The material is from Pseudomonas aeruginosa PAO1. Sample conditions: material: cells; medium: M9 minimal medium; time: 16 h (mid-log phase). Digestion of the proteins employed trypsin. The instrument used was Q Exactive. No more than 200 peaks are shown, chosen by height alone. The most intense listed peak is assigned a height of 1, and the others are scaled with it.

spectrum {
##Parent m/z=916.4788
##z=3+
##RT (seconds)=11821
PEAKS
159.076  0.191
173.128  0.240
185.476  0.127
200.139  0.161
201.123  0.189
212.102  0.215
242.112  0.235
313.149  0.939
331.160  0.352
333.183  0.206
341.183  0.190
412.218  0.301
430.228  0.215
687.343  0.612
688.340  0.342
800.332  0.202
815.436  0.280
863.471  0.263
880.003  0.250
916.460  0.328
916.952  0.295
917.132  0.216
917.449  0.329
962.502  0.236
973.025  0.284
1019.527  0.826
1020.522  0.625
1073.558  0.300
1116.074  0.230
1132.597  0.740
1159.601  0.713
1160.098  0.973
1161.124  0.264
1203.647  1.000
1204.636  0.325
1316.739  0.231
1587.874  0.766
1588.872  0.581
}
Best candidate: ASATVSSAEADAVSALIALGFKPQEASR
Certainty: 0.90
Modified residues: none | Elemental formula: C118H195N33O42 | Mass error: +0.3 ppm | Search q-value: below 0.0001 | Protein match: Holliday junction branch migration complex subunit RuvA (ruvA, Q51425) | Taxon: Pseudomonas aeruginosa | Residues whose order the peaks leave open: A1-S2, A3-T4, S7-V13, S14-L16, P23-E25, A26-R28
Peak labels: y11 (1203.647) | y23 2+ 13C (1160.098) | b4-H2O (313.149) | y9 (1019.527) | y15 (1587.874) | y10 (1132.597) | y23 2+ (1159.601) | y9 13C (1020.522) | y6 (687.343) | y15 13C (1588.872) | b4 (331.160) | y6 13C (688.340) | b5-H2O (412.218) | y7 (815.436) | internal TV-CO (173.128) | y8 (962.502) | y12 (1316.739) | y22 2+ (1116.074) | b5 (430.228) | b3-H2O (212.102) | y3 (333.183) | b2 (159.076) | internal TV (201.123)